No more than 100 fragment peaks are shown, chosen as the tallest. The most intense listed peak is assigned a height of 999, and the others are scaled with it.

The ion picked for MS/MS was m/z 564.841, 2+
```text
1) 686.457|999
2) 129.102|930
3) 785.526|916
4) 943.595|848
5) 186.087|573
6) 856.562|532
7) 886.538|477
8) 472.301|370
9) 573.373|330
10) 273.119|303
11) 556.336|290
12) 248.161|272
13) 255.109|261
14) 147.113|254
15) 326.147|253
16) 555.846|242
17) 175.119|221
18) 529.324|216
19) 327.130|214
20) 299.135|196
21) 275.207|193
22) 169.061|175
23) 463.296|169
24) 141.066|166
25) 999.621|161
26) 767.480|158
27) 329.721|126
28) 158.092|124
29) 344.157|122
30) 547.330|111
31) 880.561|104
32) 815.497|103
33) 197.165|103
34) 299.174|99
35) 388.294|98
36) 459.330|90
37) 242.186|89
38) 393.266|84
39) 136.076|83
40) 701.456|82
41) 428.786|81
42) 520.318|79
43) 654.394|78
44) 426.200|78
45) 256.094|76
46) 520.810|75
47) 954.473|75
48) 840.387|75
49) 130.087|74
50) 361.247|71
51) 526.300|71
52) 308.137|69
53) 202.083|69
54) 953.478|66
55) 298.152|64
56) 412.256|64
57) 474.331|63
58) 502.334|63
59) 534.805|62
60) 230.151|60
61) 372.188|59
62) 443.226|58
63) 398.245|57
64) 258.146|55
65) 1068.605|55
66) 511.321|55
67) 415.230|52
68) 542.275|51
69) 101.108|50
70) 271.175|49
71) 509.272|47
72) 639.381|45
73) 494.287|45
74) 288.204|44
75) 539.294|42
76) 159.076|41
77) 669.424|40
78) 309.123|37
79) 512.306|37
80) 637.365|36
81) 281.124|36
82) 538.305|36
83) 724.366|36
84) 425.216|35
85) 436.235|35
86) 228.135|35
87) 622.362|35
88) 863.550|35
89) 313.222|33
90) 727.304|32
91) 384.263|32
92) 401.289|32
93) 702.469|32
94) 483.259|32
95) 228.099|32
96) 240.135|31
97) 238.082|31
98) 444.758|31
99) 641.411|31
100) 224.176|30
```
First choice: ANSAVLNALKK
Confidence in the match: 0.99
Competing matches: n/a
Mods: none
Molecular formula: C49H89N15O15
Bond coverage: 10 of 10
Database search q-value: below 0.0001
Protein's organism: Cellulophaga lytica
Matched peaks: 147.113 is y1; 275.207 is y2; 388.294 is y3; 459.330 is y4; 573.373 is y5; 686.457 is y6; 785.526 is y7; 393.266 is y7^2; 856.562 is y8; 428.786 is y8^2; 943.595 is y9; 472.301 is y9^2; 529.324 is y10^2; 186.087 is b2; 273.119 is b3; 344.157 is b4; 443.226 is b5; 129.102 is y1-H2O; 130.087 is y1-NH3; 669.424 is y6-NH3; 463.296 is y9-H2O^2; 520.318 is y10-H2O^2; 520.810 is y10-NH3^2; 169.061 is b2-NH3; 255.109 is b3-H2O; 256.094 is b3-NH3; 326.147 is b4-H2O; 327.130 is b4-NH3; 425.216 is b5-H2O; 426.200 is b5-NH3; 724.366 is b8-NH3; 158.092 is a2; 415.230 is a5; 141.066 is int SA-H2O; 159.076 is int SA; 202.083 is int NS; 228.135 is int LN; 240.135 is int SAV-H2O; 258.146 is int SAV; 299.174 is int LNA; 372.188 is int NSAV; 412.256 is int LNAL; 101.108 is Imm-K
Looks chimeric with: KIANGGILITK/2 at m/z 564.36, with 242.186 is b2; 248.161 is y2; 313.222 is b3; 361.247 is y3; 474.331 is y4; 654.394 is b7; 701.456 is y7; 767.480 is b8; 815.497 is y8; 880.561 is b9; 886.538 is y9; 999.621 is y10

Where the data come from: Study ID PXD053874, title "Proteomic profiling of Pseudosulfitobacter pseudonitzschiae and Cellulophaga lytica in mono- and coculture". The study covers Cellulophaga lytica and Pseudosulfitobacter pseudonitzschiae. Experimental condition: material: cells from agar colonies; medium: RMAR agar (1.2% agar). Protease for the digest: trypsin. Acquired on Orbitrap Exploris 480 with HCD.